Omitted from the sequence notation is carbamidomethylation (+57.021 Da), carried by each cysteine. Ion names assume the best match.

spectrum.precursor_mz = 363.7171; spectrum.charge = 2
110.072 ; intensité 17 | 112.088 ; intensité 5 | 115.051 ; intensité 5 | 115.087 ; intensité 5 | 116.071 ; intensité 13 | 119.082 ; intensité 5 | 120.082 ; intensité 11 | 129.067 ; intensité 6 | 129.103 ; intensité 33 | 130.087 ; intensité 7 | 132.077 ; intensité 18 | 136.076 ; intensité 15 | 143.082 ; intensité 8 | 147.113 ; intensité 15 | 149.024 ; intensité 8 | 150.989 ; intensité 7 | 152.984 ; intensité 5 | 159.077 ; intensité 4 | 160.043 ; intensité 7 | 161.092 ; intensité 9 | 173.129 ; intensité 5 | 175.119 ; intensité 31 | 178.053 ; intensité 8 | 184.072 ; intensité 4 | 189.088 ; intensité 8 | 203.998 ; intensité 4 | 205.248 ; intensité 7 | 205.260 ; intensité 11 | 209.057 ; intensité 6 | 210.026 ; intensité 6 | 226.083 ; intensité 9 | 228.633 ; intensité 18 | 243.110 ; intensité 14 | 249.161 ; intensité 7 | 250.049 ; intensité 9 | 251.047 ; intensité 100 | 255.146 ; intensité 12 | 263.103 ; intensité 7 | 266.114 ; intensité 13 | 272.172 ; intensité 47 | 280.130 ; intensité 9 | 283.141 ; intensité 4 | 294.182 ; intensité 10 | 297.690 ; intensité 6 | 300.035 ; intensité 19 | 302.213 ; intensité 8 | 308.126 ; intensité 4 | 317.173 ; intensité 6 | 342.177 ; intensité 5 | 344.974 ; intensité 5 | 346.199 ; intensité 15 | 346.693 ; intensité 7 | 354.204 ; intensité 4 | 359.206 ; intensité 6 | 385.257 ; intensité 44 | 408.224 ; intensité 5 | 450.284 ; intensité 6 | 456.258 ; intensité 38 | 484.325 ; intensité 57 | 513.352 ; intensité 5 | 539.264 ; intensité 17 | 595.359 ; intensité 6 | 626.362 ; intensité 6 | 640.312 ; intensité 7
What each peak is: 175.119 y1 +R, 272.172 y2 +P, 385.257 y3 +L, 484.325 y4 +V, 243.110 b3 +NGA, 342.177 b4 +V, 255.146 y2-NH3, 595.359 y6-NH3, 226.083 b3-NH3, 112.088 immonium R-NH3
Sequence: NGAVLPR
Estimated confidence: 35%
Also possible: NGVALPR [35%]
Two adjacent residues could be the other way round.
Neutral mass: 725.420 Da

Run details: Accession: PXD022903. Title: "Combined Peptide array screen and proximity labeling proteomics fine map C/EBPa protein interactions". Source species: Homo sapiens. Conditions of this sample: strain: NB4; material: cells; extract: neutravidin pulldown of biotinylated proteins; method: BioID, label-free DDA, Q Exactive HF-X. The sample was digested using trypsin. MS2 fragmentation method: HCD.